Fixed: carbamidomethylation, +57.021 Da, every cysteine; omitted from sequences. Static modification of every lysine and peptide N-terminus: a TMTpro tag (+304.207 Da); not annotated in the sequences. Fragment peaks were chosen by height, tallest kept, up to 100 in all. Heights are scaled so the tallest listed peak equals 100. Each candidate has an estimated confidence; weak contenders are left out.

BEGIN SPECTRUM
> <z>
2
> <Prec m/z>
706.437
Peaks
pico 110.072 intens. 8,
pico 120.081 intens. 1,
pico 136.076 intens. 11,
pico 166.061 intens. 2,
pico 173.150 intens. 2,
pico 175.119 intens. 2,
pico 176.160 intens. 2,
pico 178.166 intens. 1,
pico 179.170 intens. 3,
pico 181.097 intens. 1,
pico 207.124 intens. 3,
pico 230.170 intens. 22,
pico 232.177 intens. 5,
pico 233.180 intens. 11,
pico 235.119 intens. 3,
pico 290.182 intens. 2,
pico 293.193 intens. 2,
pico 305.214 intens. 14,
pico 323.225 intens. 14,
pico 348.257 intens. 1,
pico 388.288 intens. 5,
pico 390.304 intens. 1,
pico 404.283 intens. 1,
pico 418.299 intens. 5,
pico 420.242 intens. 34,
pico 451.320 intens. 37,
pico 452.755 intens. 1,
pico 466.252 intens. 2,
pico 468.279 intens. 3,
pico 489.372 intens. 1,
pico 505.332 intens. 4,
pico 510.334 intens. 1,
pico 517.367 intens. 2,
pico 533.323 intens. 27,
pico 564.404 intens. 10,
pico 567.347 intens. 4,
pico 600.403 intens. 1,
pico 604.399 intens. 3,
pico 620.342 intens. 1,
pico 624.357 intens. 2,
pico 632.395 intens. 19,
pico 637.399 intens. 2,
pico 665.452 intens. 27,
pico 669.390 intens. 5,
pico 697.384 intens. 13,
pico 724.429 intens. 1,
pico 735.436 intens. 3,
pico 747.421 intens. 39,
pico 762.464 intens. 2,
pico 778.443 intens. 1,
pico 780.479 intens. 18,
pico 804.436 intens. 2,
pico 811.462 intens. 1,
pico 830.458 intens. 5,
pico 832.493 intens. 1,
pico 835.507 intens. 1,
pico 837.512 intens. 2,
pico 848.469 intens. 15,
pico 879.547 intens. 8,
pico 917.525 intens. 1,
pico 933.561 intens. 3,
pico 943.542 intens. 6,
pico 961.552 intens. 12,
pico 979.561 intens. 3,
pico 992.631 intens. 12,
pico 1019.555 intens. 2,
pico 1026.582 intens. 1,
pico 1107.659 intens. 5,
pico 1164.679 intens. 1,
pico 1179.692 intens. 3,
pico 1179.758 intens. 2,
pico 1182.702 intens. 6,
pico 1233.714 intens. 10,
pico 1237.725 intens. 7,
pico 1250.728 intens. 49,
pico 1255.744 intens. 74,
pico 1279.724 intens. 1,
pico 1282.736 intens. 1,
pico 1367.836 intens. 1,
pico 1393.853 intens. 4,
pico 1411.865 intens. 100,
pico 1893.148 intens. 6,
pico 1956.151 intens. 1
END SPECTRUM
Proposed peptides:
1. DLVDTLK (near certain)
Chemical formula: C51[13C]14H112N10[15N]4O19; Theoretical neutral mass: 1410.8579 Da; Share of listed intensity explained: 54%; Observed mass: 1410.859 Da
Fragment ions: 1411.87 -> precursor, 747.42 -> b4, 451.32 -> y1, 420.24 -> b1, 533.32 -> b2, 665.45 -> y3, 632.40 -> b3, 780.48 -> y4, 848.47 -> b5, 305.21 -> whole tag, 992.63 -> y6, 961.55 -> b6, 564.40 -> y2, 879.55 -> y5, 943.54 -> b6-H2O, 830.46 -> b5-H2O, 505.33 -> a2, 604.40 -> a3, 933.56 -> a6, 762.46 -> y4-H2O

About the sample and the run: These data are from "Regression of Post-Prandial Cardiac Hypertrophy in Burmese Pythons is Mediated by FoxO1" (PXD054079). The sample under study is from Python bivittatus. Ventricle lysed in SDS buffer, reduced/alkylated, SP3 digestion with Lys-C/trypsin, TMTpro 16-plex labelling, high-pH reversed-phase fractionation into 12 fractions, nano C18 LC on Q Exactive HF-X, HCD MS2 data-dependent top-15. Sample conditions: material: heart ventricle tissue; mixed: pooled feeding timepoints (TMT multiplex). Proteins were digested with trypsin. Instrument of acquisition: Q Exactive HF-X. Processing: isotope clusters collapsed and converted to charge 1; other peaks left as measured.